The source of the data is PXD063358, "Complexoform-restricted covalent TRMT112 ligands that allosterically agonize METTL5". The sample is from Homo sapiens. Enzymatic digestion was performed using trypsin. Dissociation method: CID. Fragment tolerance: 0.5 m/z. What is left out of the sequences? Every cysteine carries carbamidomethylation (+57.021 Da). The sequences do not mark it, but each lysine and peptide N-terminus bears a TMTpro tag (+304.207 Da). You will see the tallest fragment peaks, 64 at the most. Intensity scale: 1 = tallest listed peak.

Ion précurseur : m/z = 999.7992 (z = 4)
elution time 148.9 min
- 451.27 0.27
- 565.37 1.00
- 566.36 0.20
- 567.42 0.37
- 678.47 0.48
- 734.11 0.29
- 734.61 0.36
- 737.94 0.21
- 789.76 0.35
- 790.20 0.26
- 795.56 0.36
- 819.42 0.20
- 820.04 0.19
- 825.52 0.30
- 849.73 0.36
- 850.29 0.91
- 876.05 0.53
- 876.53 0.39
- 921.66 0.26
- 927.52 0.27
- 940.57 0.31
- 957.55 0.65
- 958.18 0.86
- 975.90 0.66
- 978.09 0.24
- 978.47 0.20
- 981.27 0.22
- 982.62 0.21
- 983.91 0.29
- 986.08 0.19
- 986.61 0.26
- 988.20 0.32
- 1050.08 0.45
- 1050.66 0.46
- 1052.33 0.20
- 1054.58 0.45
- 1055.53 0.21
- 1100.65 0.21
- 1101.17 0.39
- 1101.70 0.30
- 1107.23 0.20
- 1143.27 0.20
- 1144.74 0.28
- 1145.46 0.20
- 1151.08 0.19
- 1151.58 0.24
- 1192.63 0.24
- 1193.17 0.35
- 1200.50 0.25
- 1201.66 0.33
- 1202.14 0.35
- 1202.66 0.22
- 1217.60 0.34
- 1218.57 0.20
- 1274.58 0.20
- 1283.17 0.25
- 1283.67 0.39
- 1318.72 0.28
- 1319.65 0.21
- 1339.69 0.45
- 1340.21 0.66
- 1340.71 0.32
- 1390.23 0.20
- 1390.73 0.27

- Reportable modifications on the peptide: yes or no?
  No modification to report.

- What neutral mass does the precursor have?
  3995.168 Da, calculated as (m/z − 1.00728) × 4.

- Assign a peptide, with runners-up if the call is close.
  KLLGLPEDYLYGQTTTYLTYNDFINK, 0.99

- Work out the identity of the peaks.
  451.27 y1, 565.37 y2, 566.36 y2+i, 567.42 b5^2, 678.47 y3, 737.94 b8^2, 819.42 b9^2, 825.52 y4, 876.05 b10^2, 940.57 y5, 957.55 b11^2, 986.08 b12^2, 1050.08 b13^2, 1054.58 y6, 1055.53 y6+i, 1100.65 b14^2, 1151.58 b15^2, 1192.63 b16-H2O^2, 1202.14 b16^2, 1217.60 y7, 1218.57 y7+i, 1283.67 b17^2, 1318.72 y8, 1319.65 y8+i, 1340.21 b18^2, 1390.73 b19^2

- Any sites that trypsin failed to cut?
  1, located after K1.

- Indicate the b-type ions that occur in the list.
  b5, b8, b9, b10, b11, b12, b13, b14, b15, b16, b17, b18 and b19.